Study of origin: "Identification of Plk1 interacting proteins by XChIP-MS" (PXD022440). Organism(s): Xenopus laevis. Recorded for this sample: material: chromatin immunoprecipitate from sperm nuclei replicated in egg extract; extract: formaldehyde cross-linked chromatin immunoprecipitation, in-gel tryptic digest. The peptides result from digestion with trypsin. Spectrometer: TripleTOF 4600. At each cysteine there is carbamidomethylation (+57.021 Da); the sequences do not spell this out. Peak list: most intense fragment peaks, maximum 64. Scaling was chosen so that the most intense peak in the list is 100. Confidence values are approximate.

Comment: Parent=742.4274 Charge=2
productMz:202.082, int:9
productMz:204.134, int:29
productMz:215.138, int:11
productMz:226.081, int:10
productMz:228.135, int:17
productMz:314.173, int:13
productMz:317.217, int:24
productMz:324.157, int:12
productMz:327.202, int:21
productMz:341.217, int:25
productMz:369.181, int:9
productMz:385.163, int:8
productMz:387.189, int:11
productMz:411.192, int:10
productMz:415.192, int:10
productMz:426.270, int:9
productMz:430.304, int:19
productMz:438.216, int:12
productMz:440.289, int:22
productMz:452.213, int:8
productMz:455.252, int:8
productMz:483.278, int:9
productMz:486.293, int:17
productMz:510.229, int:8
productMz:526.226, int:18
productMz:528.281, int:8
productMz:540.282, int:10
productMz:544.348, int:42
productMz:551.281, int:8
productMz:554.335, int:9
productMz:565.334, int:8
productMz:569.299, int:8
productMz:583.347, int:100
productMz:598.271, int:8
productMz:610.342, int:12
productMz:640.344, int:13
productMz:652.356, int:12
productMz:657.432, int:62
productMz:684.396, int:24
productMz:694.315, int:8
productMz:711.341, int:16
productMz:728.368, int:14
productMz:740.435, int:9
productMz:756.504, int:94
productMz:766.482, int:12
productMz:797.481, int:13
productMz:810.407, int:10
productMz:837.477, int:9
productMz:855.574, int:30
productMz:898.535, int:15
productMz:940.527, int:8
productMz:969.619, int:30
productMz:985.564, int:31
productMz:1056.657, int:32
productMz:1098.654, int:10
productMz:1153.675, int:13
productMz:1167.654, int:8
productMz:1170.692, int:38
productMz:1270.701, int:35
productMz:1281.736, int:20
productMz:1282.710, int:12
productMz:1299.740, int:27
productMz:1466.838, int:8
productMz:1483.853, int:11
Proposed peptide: ALENSNVVINLIGK
How sure: 99%
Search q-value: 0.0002 | Observed mass: 1482.840 Da | Stretches of unproven order: A1-L2, G13-K14
Fragment ions:
m/z 202.082: internal NS
m/z 204.134: y(2)
m/z 228.135: internal IN
m/z 314.173: b(3)
m/z 317.217: y(3)
m/z 411.192: b(4)-NH3
m/z 430.304: y(4)
m/z 440.289: internal VINL
m/z 544.348: y(5)
m/z 657.432: y(6)
m/z 711.341: b(7)-NH3
m/z 728.368: b(7)
m/z 756.504: y(7)
m/z 810.407: b(8)-NH3
m/z 855.574: y(8)
m/z 940.527: b(9)
m/z 969.619: y(9)
m/z 1056.657: y(10)
m/z 1153.675: y(11)-NH3
m/z 1167.654: b(11)
m/z 1170.692: y(11)
m/z 1281.736: y(12)-H2O
m/z 1282.710: y(12)-NH3
m/z 1299.740: y(12)
m/z 1483.853: p